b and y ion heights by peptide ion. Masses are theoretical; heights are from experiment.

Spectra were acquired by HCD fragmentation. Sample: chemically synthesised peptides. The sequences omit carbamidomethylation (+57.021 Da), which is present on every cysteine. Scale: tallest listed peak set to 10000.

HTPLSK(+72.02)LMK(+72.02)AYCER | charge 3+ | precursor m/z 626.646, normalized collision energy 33
175.119  6050 y1+
239.114  8193 b2+
304.162  2778 y2+
368.703  1067 b6++
425.245  690 b7++
449.251  5352 b4+
626.342  580 b10++
736.399  10000 b6+
849.483  9624 b7+
980.523  7642 b8+
1180.639  964 b9+

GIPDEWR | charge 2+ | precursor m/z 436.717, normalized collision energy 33
171.113  749 b2+
175.119  2314 y1+
351.664  5767 y5++
361.198  4175 y2+
490.241  4602 y3+
605.268  10000 y4+
702.321  6968 y5+

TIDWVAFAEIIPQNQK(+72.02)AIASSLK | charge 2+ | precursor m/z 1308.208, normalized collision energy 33
147.113  312 y1+
215.139  661 b2+
260.197  241 y2+
330.166  2467 b3+
347.229  446 y3+
434.261  745 y4+
505.298  1472 y5+
516.245  1173 b4+
615.314  984 b5+
618.382  925 y6+
678.878  178 y12++
686.351  767 b6+
689.419  1299 y7+
833.419  574 b7+
889.535  1017 y8+
904.456  580 b8+
965.536  378 y17++
1017.594  408 y9+
1033.499  713 b9+
1131.637  993 y10+
1146.583  115 b10+
1259.667  258 b11+
1259.695  258 y11+
1356.720  10000 b12+
1356.748  10000 y12+
1469.832  2159 y13+
1582.916  690 y14+
1711.959  498 y15+
1782.996  442 y16+
1930.064  203 y17+

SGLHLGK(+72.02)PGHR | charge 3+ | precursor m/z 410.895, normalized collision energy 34
145.061  1754 b2+
175.119  10000 y1+
185.103  195 y3++
233.630  466 y4++
258.145  1042 b3+
312.178  446 y2+
362.198  77 y6++
369.199  937 y3+
395.204  705 b4+
466.252  2483 y4+
508.288  2079 b5+
565.309  300 b6+
666.368  430 y5+
723.390  620 y6+
765.425  124 b7+
836.474  339 y7+

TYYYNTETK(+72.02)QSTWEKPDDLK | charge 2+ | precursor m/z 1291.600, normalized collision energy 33
147.113  1691 y1+
260.197  2979 y2+
265.118  7407 b2+
375.224  1414 y3+
428.182  4651 b3+
490.251  741 y4+
587.304  10000 y5+
591.245  992 b4+
715.398  4365 y6+
806.336  445 b6+
844.441  1500 y7+
1030.520  1974 y8+
1131.568  1209 y9+
1218.600  2427 y10+
1236.542  458 b9+
1346.659  1282 y11+
1546.775  1165 y12+
1647.822  1259 y13+
1776.865  711 y14+
1877.913  561 y15+